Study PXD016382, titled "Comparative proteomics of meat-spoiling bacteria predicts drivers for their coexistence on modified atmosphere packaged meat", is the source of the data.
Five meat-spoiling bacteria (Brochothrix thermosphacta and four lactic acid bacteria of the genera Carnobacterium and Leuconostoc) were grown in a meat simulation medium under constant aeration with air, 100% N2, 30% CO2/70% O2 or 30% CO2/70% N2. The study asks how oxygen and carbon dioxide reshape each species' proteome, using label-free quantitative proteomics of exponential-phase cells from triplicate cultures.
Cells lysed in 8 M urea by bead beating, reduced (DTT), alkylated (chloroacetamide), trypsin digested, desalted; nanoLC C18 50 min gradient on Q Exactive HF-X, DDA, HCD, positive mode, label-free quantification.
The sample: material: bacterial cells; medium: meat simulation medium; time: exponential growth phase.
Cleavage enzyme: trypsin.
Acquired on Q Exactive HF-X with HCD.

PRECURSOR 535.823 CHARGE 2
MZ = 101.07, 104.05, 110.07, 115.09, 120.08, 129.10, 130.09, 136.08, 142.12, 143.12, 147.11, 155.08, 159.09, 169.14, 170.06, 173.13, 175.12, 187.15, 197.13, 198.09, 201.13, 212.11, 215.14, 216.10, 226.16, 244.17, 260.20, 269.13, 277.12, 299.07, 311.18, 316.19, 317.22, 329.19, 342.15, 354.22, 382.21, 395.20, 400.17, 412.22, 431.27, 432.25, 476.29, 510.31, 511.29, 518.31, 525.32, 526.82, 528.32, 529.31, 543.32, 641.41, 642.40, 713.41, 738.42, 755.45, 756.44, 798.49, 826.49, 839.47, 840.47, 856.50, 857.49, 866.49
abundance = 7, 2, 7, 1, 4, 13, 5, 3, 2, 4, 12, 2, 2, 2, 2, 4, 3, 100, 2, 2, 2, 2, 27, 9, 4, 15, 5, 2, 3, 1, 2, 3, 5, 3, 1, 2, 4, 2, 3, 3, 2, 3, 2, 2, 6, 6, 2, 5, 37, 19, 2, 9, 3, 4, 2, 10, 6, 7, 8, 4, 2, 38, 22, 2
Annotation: 129.10 is y1-18, 130.09 is y1-17, 147.11 is y1, 187.15 is a2, 197.13 is b2-18, 198.09 is internal-TN-18, 212.11 is internal-PN, 215.14 is b2, 216.10 is internal-TN, 260.20 is y2, 269.13 is internal-PNG, 311.18 is internal-LTN-18, 316.19 is b3, 317.22 is y3, 329.19 is internal-LTN, 382.21 is internal-LPNG, 412.22 is b4-18, 431.27 is y4, 476.29 is y9-18^2, 511.29 is y5-17, 525.32 is b5-18, 526.82 is prec-18^2, 528.32 is y5, 543.32 is b5, 641.41 is y6, 738.42 is y7-17, 755.45 is y7, 839.47 is y8-17, 856.50 is y8
Candidate: TLTNLPNGLK, probability 0.99
Chemical formula: C47H83N13O15 | Theoretical neutral mass: 1069.6132 Da | Share of listed intensity explained: 66% | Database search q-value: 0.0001 | Species: Carnobacterium divergens | Observed mass: 1069.631 Da